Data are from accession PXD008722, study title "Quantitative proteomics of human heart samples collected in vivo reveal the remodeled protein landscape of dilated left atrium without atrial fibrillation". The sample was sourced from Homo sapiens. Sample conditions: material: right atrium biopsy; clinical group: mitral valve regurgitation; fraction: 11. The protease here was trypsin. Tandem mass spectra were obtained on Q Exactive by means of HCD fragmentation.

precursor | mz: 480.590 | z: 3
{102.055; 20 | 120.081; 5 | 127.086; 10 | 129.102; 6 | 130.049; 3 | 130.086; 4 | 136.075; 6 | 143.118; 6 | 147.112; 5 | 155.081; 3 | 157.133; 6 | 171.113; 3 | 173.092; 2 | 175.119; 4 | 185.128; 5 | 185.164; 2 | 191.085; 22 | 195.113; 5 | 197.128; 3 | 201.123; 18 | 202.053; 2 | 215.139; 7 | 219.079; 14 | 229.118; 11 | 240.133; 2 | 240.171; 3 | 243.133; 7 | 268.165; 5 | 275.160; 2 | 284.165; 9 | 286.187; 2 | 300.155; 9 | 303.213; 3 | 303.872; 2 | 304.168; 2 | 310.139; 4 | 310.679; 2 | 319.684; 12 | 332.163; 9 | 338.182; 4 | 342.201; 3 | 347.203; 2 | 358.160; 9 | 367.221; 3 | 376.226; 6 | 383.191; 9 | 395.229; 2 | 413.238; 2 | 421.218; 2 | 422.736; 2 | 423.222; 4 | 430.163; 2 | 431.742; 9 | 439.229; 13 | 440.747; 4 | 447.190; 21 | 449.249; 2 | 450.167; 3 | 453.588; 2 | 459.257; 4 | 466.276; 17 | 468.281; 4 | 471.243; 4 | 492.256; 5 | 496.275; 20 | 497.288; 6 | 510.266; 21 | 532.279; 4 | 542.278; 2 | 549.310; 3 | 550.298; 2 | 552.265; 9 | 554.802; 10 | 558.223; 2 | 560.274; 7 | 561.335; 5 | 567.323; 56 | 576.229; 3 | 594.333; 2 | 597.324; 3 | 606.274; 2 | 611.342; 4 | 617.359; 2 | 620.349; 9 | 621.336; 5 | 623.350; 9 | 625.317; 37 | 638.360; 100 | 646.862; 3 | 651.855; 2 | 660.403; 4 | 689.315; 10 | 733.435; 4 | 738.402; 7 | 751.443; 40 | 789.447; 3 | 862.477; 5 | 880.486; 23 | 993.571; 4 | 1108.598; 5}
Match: M(ox)ALDIEIATYRK (near certain, 99%)
Calculated mass: 1438.7490 Da
Cleavages seen: 11 of 11
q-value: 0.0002
Order not fixed by the main ion series: none
Explained peaks: 102.055 [immonium E] | 129.102 [y1-18] | 130.086 [y1-17] | 136.075 [immonium Y] | 147.112 [y1] | 155.081 [b2-64] | 157.133 [internal AL-28] | 173.092 [internal AT] | 185.128 [internal AL] | 191.085 [a2] | 201.123 [internal LD-28] | 215.139 [internal IE-28] | 219.079 [b2] | 229.118 [internal LD] | 243.133 [internal IE] | 268.165 [b3-64] | 275.160 [y4-18^2] | 284.165 [y4^2] | 286.187 [y2-17] | 300.155 [internal ALD] | 303.213 [y2] | 304.168 [a3] | 310.679 [y5-18^2] | 319.684 [y5^2] | 332.163 [b3] | 342.201 [internal LDI] | 358.160 [internal DIE] | 367.221 [y6-18^2] | 376.226 [y6^2] | 383.191 [b4-64] | 413.238 [internal ALDI] | 421.218 [internal TYR] | 431.742 [y7-18^2] | 440.747 [y7^2] | 447.190 [b4] | 449.249 [y3-17] | 459.257 [p-64^3] | 466.276 [y3] | 471.243 [internal LDIE] | 492.256 [internal ATYR] | 496.275 [b5-64] | 497.288 [y8^2] | 532.279 [a5] | 549.310 [y4-18] | 550.298 [y4-17] | 554.802 [y9^2] | 560.274 [b5] | 567.323 [y4] | 611.342 [y10^2] | 620.349 [y5-18] | 621.336 [y5-17] | 625.317 [b6-64] | 638.360 [y5] | 646.862 [y11^2] | 689.315 [b6] | 733.435 [y6-18] | 738.402 [b7-64] | 751.443 [y6] | 862.477 [y7-18] | 880.486 [y7] | 993.571 [y8] | 1108.598 [y9]